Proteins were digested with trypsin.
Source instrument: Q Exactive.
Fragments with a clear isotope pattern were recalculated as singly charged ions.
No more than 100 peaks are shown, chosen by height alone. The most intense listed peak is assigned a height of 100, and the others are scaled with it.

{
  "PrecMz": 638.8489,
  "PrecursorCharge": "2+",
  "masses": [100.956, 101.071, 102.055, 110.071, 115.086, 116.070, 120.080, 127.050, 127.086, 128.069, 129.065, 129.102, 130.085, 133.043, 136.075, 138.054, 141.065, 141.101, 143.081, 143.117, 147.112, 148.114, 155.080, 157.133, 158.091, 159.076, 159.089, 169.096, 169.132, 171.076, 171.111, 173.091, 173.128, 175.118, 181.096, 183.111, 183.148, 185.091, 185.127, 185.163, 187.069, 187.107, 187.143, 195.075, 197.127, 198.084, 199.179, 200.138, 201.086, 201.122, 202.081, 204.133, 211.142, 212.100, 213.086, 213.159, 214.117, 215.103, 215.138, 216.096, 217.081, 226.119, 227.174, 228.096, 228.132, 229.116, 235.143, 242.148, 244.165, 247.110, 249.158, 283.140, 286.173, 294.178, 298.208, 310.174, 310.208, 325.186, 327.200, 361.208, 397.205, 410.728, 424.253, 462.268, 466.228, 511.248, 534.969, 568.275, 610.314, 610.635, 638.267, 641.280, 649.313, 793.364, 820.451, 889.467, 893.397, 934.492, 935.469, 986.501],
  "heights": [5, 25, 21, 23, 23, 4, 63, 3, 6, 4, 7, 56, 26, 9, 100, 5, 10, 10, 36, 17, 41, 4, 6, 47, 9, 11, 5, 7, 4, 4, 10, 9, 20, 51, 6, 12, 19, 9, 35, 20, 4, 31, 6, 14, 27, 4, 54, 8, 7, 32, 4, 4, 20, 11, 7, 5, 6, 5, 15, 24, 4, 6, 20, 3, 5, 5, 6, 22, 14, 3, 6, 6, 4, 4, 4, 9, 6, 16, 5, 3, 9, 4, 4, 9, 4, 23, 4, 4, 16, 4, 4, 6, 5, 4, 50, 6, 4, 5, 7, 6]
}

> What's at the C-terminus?
Lysine, i.e. K.

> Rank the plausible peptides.
AAVTNPLVNSYK
Chance of being right: 99%

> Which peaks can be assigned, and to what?
  115.086 a2
  129.102 y1-H2O
  130.085 y1-NH3
  136.075 imm(Y)
  143.081 b2
  147.112 y1
  148.114 y1 isotope
  242.148 b3
  310.174 y2
  310.208 int. PLV
  325.186 b4-H2O
  327.200 int. LVN
  397.205 y3
  410.728 y7++
  424.253 int. NPLV
  511.248 y4
  610.314 y5
  820.451 y7
  934.492 y8